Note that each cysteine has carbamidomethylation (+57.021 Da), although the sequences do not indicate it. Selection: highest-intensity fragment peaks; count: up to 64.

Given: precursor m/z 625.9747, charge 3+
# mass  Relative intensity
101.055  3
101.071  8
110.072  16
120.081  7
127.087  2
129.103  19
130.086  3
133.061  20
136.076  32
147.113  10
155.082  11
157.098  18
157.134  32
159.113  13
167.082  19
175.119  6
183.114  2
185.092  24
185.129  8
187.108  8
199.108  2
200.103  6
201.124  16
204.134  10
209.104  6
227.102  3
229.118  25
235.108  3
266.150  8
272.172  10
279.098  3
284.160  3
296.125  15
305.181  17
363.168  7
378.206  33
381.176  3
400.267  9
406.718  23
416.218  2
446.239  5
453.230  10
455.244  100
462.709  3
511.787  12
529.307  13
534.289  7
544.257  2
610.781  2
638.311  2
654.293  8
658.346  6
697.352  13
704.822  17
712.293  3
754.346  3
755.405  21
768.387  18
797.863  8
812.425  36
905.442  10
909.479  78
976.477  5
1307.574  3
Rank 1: ALPSVTSDEAHAYTQTGK (confidence 99%)
Share of listed intensity explained: 33% | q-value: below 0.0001 | Source protein: Isoleucine--tRNA ligase, cytoplasmic (NCU03575, Q1K4T0) | Location: 912-929 | Order not fixed by the main ion series: A1-L2, D8-E9, T14-Q15
Annotation: [(101.071, "Imm-Q"), (110.072, "Imm-H"), (129.103, "y1-H2O"), (130.086, "y1-NH3"), (136.076, "Imm-Y"), (147.113, "y1"), (157.134, "a2"), (185.129, "b2"), (187.108, "y2-NH3"), (204.134, "y2"), (266.150, "int PSV-H2O"), (284.160, "int PSV"), (305.181, "y3"), (416.218, "y4-NH3"), (453.230, "y8(2+)"), (534.289, "y5"), (544.257, "y10-H2O(2+)"), (610.781, "y11(2+)"), (654.293, "y12(2+)"), (697.352, "y6"), (704.822, "y13(2+)"), (754.346, "y14(2+)"), (768.387, "y7"), (797.863, "y15(2+)"), (905.442, "y8"), (976.477, "y9"), (1307.574, "y12")]

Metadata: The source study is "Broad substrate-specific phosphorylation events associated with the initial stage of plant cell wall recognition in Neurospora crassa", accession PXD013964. Organism(s): Neurospora crassa. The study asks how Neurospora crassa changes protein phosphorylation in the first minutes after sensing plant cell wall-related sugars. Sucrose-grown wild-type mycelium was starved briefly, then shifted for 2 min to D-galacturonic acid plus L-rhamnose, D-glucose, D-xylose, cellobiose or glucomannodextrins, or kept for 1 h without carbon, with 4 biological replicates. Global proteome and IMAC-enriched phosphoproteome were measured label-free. Conditions of this sample: strain: FGSC 2489; genotype: wild type; medium: Vogel's salts, pre-grown on 2% sucrose; treatment: D-galacturonic acid + L-rhamnose; dose: 1 mM each; time: 2 minute. Peptides were produced with trypsin as the protease. Instrument: Q Exactive.